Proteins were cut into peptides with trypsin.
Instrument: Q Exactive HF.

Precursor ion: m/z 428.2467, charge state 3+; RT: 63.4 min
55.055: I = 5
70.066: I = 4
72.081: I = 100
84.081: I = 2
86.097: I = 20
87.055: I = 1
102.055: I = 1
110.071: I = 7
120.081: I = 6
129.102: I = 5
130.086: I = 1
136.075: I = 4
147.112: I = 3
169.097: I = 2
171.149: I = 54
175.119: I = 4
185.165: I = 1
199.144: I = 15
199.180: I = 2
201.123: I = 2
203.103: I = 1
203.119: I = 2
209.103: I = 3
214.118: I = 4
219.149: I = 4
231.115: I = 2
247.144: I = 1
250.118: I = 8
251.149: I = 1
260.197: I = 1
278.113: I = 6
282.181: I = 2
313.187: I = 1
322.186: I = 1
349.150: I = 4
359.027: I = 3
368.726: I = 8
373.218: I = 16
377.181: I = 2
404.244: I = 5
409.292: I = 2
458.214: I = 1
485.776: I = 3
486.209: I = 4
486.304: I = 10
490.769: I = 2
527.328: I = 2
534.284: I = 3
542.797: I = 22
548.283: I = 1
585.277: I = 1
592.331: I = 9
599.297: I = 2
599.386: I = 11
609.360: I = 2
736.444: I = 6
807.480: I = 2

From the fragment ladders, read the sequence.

Taking the precursor at m/z 428.2467 with its charge of 3+, we get a neutral mass of 1281.718 Da.

y fragments, read from the C-terminus, starting with one water and one proton (19.018):
y1 175.119: +156.101 = R
y3 373.218: +198.099 = a gap that could be P + T
y4 486.304: +113.086 = L/I
y5 599.386: +113.082 = L/I
y6 736.444: +137.058 = H
y7 807.480: +71.036 = A
Subtract the last y ion from the whole peptide (MH+): 475.25 = a gap that this step does not resolve

For the b series, read from the N-terminus and start from a proton (1.007):
b2 199.144: +198.137 = a gap consistent with V + V
b3 313.187: +114.043 = N

Between the cleavages of b 313.187 and y 807.480, by the precursor mass: 163.07 = Y

Sequence with mass gaps: [198.137]NYAHLL[198.099]R. Any L could be I.

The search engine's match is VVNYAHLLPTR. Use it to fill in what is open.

198.137: VV, 198.137 by calculation
198.099: PT, 198.100 by calculation
The peptide's calculated mass is 1281.719 Da.

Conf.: 99%
Fragment ions:
70.066 → imm. P
72.081 → imm. V
86.097 → imm. L/I
87.055 → imm. N
110.071 → imm. H
136.075 → imm. Y
171.149 → a2
175.119 → y1
199.144 → b2
209.103 → int. AH
214.118 → int. VN
250.118 → int. NY-CO
251.149 → int. HL
278.113 → int. NY
313.187 → b3
322.186 → int. AHL
349.150 → int. NYA
368.726 → y6++
373.218 → y3
377.181 → int. VNY
404.244 → y7++
485.776 → y8++
486.209 → int. NYAH
486.304 → y4
534.284 → y9-NH3++
542.797 → y9++
592.331 → y10++
599.386 → y5
736.444 → y6
807.480 → y7